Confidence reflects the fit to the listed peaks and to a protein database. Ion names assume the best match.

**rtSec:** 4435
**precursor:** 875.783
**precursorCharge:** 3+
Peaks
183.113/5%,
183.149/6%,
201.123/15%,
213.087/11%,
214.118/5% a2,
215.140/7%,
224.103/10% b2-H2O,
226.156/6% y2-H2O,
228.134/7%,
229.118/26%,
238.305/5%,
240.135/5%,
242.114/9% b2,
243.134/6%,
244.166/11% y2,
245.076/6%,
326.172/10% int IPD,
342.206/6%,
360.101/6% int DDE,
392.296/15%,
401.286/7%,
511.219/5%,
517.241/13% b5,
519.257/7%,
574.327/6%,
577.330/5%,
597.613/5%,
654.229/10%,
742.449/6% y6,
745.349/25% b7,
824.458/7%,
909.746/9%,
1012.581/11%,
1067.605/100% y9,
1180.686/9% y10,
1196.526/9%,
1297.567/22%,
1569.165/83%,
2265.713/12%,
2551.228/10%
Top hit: (cam)-PSFAGLDVDDEEIIPDILEQKPK (confidence 0.40)
Measured neutral mass: 2624.327 Da

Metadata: Organism of origin: Schistosoma mansoni. Sample details: material: esophageal fragment; time: adult, 45 days after mouse infection. The proteins underwent trypsin digestion.